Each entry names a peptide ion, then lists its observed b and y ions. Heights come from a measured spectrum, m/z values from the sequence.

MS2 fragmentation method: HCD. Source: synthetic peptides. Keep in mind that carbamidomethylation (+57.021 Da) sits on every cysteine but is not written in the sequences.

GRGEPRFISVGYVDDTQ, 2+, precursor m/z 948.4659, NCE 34
mz:147.08 rel:16 ion:y1
mz:214.13 rel:7 ion:b2
mz:248.12 rel:11 ion:y2
mz:271.15 rel:3 ion:b3
mz:400.19 rel:51 ion:b4
mz:457.25 rel:5 ion:b8^2+
mz:478.18 rel:2 ion:y4
mz:500.77 rel:4 ion:b9^2+
mz:550.30 rel:4 ion:b10^2+
mz:577.25 rel:2 ion:y5
mz:578.81 rel:5 ion:b11^2+
mz:653.35 rel:3 ion:b6
mz:660.35 rel:10 ion:b12^2+
mz:709.88 rel:5 ion:b13^2+
mz:767.39 rel:72 ion:b14^2+
mz:797.33 rel:1 ion:y7
mz:824.91 rel:100 ion:b15^2+
mz:875.43 rel:6 ion:b16^2+
mz:1496.74 rel:20 ion:y13
mz:1682.80 rel:4 ion:y15

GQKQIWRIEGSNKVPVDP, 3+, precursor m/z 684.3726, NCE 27
mz:116.07 rel:41 ion:y1
mz:186.09 rel:14 ion:b2
mz:231.10 rel:41 ion:y2
mz:330.17 rel:9 ion:y3
mz:427.22 rel:59 ion:y4
mz:442.24 rel:9 ion:b4
mz:449.26 rel:9 ion:b7^2+
mz:555.32 rel:5 ion:b5
mz:570.32 rel:14 ion:b9^2+
mz:655.86 rel:9 ion:y12^2+
mz:748.90 rel:23 ion:y13^2+
mz:763.42 rel:32 ion:b13^2+
mz:805.44 rel:14 ion:y14^2+
mz:812.95 rel:100 ion:b14^2+
mz:861.48 rel:14 ion:b15^2+
mz:869.47 rel:32 ion:y15^2+
mz:911.01 rel:32 ion:b16^2+
mz:912.48 rel:9 ion:y9
mz:933.52 rel:23 ion:y16^2+
mz:968.52 rel:55 ion:b17^2+

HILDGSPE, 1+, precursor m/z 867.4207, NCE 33
mz:245.11 rel:71 ion:y2
mz:251.15 rel:100 ion:b2
mz:332.15 rel:3 ion:y3
mz:364.23 rel:21 ion:b3
mz:479.26 rel:29 ion:b4
mz:536.28 rel:12 ion:b5
mz:617.28 rel:8 ion:y6
mz:623.31 rel:48 ion:b6

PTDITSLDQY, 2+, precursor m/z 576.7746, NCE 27
mz:182.08 rel:100 ion:y1
mz:199.11 rel:5 ion:b2
mz:310.14 rel:16 ion:y2
mz:314.13 rel:36 ion:b3
mz:425.17 rel:8 ion:y3
mz:427.22 rel:34 ion:b4
mz:528.27 rel:35 ion:b5
mz:538.25 rel:3 ion:y4
mz:615.30 rel:37 ion:b6
mz:625.28 rel:3 ion:y5
mz:728.38 rel:15 ion:b7
mz:843.41 rel:38 ion:b8
mz:954.44 rel:6 ion:y8
mz:971.47 rel:20 ion:b9

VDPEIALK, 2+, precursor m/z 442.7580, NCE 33
mz:147.11 rel:23 ion:y1
mz:215.10 rel:36 ion:b2
mz:260.20 rel:15 ion:y2
mz:331.23 rel:27 ion:y3
mz:335.71 rel:97 ion:y6^2+
mz:393.22 rel:3 ion:y7^2+
mz:444.32 rel:35 ion:y4
mz:573.36 rel:31 ion:y5
mz:670.41 rel:100 ion:y6
mz:785.44 rel:15 ion:y7

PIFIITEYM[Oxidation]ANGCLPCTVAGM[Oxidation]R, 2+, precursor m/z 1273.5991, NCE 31
mz:175.12 rel:16 ion:y1
mz:211.14 rel:36 ion:b2
mz:322.15 rel:6 ion:y2
mz:358.21 rel:100 ion:b3
mz:379.18 rel:20 ion:y3
mz:450.21 rel:24 ion:y4
mz:471.30 rel:78 ion:b4
mz:549.28 rel:8 ion:y5
mz:584.38 rel:28 ion:b5
mz:685.43 rel:10 ion:b6
mz:810.36 rel:8 ion:y7
mz:814.47 rel:12 ion:b7
mz:907.41 rel:66 ion:y8
mz:977.53 rel:10 ion:b8
mz:1020.50 rel:10 ion:y9
mz:1124.57 rel:12 ion:b9
mz:1195.61 rel:6 ion:b10
mz:1237.55 rel:34 ion:y11
mz:1351.59 rel:6 ion:y12
mz:1422.63 rel:8 ion:y13

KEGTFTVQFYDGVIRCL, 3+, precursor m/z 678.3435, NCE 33
mz:132.10 rel:10 ion:y1
mz:258.14 rel:4 ion:b2
mz:281.16 rel:1 ion:y4^2+
mz:292.13 rel:16 ion:y2
mz:315.17 rel:2 ion:b3
mz:332.67 rel:4 ion:b6^2+
mz:359.21 rel:5 ion:y6^2+
mz:382.20 rel:4 ion:b7^2+
mz:416.21 rel:5 ion:b4
mz:446.23 rel:3 ion:b8^2+
mz:448.23 rel:46 ion:y3
mz:498.25 rel:1 ion:y8^2+
mz:519.77 rel:4 ion:b9^2+
mz:561.32 rel:74 ion:y4
mz:563.28 rel:13 ion:b5
mz:601.30 rel:2 ion:b10^2+
mz:660.39 rel:14 ion:y5
mz:664.33 rel:36 ion:b6
mz:717.41 rel:100 ion:y6
mz:763.40 rel:33 ion:b7
mz:832.43 rel:89 ion:y7
mz:871.45 rel:2 ion:b15^2+
mz:891.46 rel:33 ion:b8
mz:995.50 rel:37 ion:y8
mz:1038.53 rel:13 ion:b9
mz:1142.57 rel:19 ion:y9
mz:1270.62 rel:3 ion:y10

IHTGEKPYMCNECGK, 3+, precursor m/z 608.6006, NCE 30
mz:147.11 rel:6 ion:y1
mz:204.13 rel:9 ion:y2
mz:251.15 rel:78 ion:b2
mz:352.20 rel:9 ion:b3
mz:364.16 rel:13 ion:y3
mz:382.21 rel:1 ion:b7^2+
mz:384.14 rel:1 ion:y6^2+
mz:449.66 rel:1 ion:y7^2+
mz:463.74 rel:2 ion:b8^2+
mz:493.21 rel:3 ion:y4
mz:529.26 rel:2 ion:b9^2+
mz:538.26 rel:3 ion:b5
mz:579.72 rel:14 ion:y9^2+
mz:607.25 rel:8 ion:y5
mz:609.28 rel:7 ion:b10^2+
mz:643.77 rel:13 ion:y10^2+
mz:666.36 rel:2 ion:b6
mz:708.29 rel:2 ion:y11^2+
mz:730.82 rel:1 ion:b12^2+
mz:736.80 rel:20 ion:y12^2+
mz:767.28 rel:20 ion:y6
mz:787.33 rel:100 ion:y13^2+
mz:855.86 rel:8 ion:y14^2+
mz:898.32 rel:16 ion:y7
mz:1061.38 rel:8 ion:y8
mz:1158.44 rel:42 ion:y9

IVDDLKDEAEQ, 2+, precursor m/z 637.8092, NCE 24
mz:147.08 rel:60 ion:y1
mz:213.16 rel:41 ion:b2
mz:276.12 rel:8 ion:y2
mz:328.19 rel:8 ion:b3
mz:556.30 rel:9 ion:b5
mz:581.27 rel:9 ion:y10^2+
mz:719.32 rel:18 ion:y6
mz:832.40 rel:13 ion:y7
mz:928.46 rel:9 ion:b8
mz:947.43 rel:15 ion:y8
mz:999.50 rel:26 ion:b9
mz:1062.46 rel:100 ion:y9
mz:1128.54 rel:65 ion:b10
mz:1161.53 rel:10 ion:y10

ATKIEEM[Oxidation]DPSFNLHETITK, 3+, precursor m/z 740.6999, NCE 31
mz:147.11 rel:28 ion:y1
mz:173.09 rel:11 ion:b2
mz:248.16 rel:47 ion:y2
mz:301.19 rel:26 ion:b3
mz:361.24 rel:8 ion:y3
mz:364.70 rel:14 ion:y6^2+
mz:414.27 rel:49 ion:b4
mz:421.24 rel:6 ion:y7^2+
mz:462.29 rel:20 ion:y4
mz:467.71 rel:7 ion:b8^2+
mz:478.26 rel:3 ion:y8^2+
mz:516.24 rel:6 ion:b9^2+
mz:543.31 rel:14 ion:b5
mz:551.80 rel:13 ion:y9^2+
mz:559.76 rel:3 ion:b10^2+
mz:591.33 rel:26 ion:y5
mz:595.31 rel:8 ion:y10^2+
mz:643.84 rel:100 ion:y11^2+
mz:672.36 rel:13 ion:b6
mz:701.35 rel:9 ion:y12^2+
mz:728.39 rel:57 ion:y6
mz:774.87 rel:11 ion:y13^2+
mz:815.38 rel:6 ion:b14^2+
mz:819.39 rel:6 ion:b7
mz:839.39 rel:13 ion:y14^2+
mz:841.48 rel:19 ion:y7
mz:879.90 rel:8 ion:b15^2+
mz:903.91 rel:25 ion:y15^2+
mz:930.43 rel:8 ion:b16^2+
mz:934.42 rel:48 ion:b8
mz:955.52 rel:34 ion:y8
mz:960.46 rel:19 ion:y16^2+
mz:1024.50 rel:7 ion:y17^2+
mz:1037.49 rel:3 ion:b18^2+
mz:1102.59 rel:20 ion:y9
mz:1118.50 rel:9 ion:b10
mz:1265.57 rel:3 ion:b11
mz:1286.67 rel:33 ion:y11
mz:1401.70 rel:3 ion:y12

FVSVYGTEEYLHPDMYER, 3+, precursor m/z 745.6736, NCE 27
mz:175.12 rel:4 ion:y1
mz:247.14 rel:30 ion:b2
mz:334.18 rel:13 ion:b3
mz:433.24 rel:3 ion:b4
mz:467.22 rel:2 ion:y3
mz:474.21 rel:2 ion:y7^2+
mz:598.27 rel:7 ion:y4
mz:612.28 rel:3 ion:y9^2+
mz:676.80 rel:2 ion:y10^2+
mz:741.32 rel:4 ion:y11^2+
mz:791.85 rel:9 ion:y12^2+
mz:810.35 rel:42 ion:y6
mz:820.36 rel:58 ion:y13^2+
mz:901.89 rel:71 ion:y14^2+
mz:947.40 rel:23 ion:y7
mz:951.42 rel:13 ion:y15^2+
mz:994.94 rel:100 ion:y16^2+
mz:1044.47 rel:5 ion:y17^2+
mz:1060.49 rel:8 ion:y8
mz:1223.55 rel:5 ion:y9
mz:1352.59 rel:3 ion:y10

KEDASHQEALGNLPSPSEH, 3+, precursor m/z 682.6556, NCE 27
mz:156.08 rel:16 ion:y1
mz:258.14 rel:1 ion:b2
mz:285.12 rel:3 ion:y2
mz:327.15 rel:17 ion:y6^2+
mz:334.65 rel:2 ion:b6^2+
mz:372.15 rel:2 ion:y3
mz:373.17 rel:3 ion:b3
mz:383.69 rel:3 ion:y7^2+
mz:398.68 rel:9 ion:b7^2+
mz:463.20 rel:20 ion:b8^2+
mz:469.20 rel:35 ion:y4
mz:498.72 rel:40 ion:b9^2+
mz:531.24 rel:1 ion:b5
mz:555.26 rel:22 ion:b10^2+
mz:556.24 rel:10 ion:y5
mz:583.78 rel:15 ion:b11^2+
mz:640.80 rel:55 ion:b12^2+
mz:653.29 rel:100 ion:y6
mz:668.30 rel:9 ion:b6
mz:689.83 rel:2 ion:y13^2+
mz:697.34 rel:44 ion:b13^2+
mz:745.87 rel:1 ion:b14^2+
mz:758.36 rel:1 ion:y14^2+
mz:766.37 rel:7 ion:y7
mz:789.38 rel:1 ion:b15^2+
mz:796.36 rel:2 ion:b7
mz:837.40 rel:1 ion:y16^2+
mz:880.42 rel:4 ion:y8
mz:881.42 rel:3 ion:b17^2+
mz:894.91 rel:2 ion:y17^2+
mz:925.40 rel:2 ion:b8
mz:937.44 rel:16 ion:y9
mz:945.95 rel:1 ion:b18^2+
mz:959.43 rel:3 ion:y18^2+
mz:996.44 rel:4 ion:b9
mz:1050.52 rel:4 ion:y10
mz:1109.52 rel:2 ion:b10
mz:1121.56 rel:3 ion:y11
mz:1166.54 rel:2 ion:b11
mz:1280.59 rel:2 ion:b12
mz:1393.67 rel:1 ion:b13

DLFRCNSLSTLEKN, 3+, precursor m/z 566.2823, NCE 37
mz:133.06 rel:30 ion:y1
mz:229.12 rel:42 ion:b2
mz:252.14 rel:2 ion:y4^2+
mz:261.16 rel:100 ion:y2
mz:376.19 rel:4 ion:b3
mz:390.20 rel:48 ion:y3
mz:447.20 rel:31 ion:b7^2+
mz:503.28 rel:36 ion:y4
mz:532.29 rel:14 ion:b4
mz:604.33 rel:27 ion:y5
mz:691.36 rel:77 ion:y6
mz:734.86 rel:7 ion:y12^2+
mz:804.45 rel:8 ion:y7
mz:806.36 rel:41 ion:b6
mz:893.39 rel:89 ion:b7
mz:1006.48 rel:12 ion:b8

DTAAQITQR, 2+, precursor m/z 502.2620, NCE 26
mz:175.12 rel:11 ion:y1
mz:217.08 rel:36 ion:b2
mz:288.12 rel:38 ion:b3
mz:303.18 rel:13 ion:y2
mz:323.19 rel:9 ion:y5^2+
mz:358.71 rel:8 ion:y6^2+
mz:359.16 rel:33 ion:b4
mz:394.22 rel:15 ion:y7^2+
mz:404.23 rel:60 ion:y3
mz:444.75 rel:5 ion:y8^2+
mz:487.21 rel:15 ion:b5
mz:517.31 rel:73 ion:y4
mz:600.30 rel:8 ion:b6
mz:645.37 rel:100 ion:y5
mz:701.35 rel:3 ion:b7
mz:716.40 rel:98 ion:y6
mz:787.44 rel:80 ion:y7